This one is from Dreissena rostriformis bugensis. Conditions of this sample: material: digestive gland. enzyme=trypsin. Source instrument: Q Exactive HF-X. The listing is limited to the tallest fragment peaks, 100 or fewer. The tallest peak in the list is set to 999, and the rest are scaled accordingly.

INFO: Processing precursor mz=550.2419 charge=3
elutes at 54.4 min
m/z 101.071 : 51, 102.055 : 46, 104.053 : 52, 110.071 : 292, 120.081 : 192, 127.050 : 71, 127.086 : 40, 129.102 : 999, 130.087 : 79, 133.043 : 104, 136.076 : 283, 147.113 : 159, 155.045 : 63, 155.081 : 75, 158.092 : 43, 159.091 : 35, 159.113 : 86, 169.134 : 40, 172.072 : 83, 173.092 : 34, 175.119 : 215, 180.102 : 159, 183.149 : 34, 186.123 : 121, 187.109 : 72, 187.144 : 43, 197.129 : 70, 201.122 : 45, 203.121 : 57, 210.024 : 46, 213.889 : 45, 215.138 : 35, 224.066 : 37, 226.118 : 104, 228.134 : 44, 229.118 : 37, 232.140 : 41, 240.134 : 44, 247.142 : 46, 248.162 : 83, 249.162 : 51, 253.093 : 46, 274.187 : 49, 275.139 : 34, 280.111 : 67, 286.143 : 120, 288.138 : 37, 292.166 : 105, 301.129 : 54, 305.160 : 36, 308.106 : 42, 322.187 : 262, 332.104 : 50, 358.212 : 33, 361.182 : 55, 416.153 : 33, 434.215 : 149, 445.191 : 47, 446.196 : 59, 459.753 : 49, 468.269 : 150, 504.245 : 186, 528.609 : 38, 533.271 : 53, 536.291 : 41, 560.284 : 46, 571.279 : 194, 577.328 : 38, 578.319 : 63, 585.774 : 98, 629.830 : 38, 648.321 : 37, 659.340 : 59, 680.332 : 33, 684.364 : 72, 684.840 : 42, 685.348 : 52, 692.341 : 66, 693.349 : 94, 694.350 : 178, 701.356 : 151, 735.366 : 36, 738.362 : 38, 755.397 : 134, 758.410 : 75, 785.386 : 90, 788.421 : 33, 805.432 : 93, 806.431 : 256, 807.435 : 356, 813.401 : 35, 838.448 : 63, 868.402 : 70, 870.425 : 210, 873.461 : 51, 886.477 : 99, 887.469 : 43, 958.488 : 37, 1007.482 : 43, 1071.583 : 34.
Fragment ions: nothing assigned
Peptide: unassigned
Observed mass: 1647.704 Da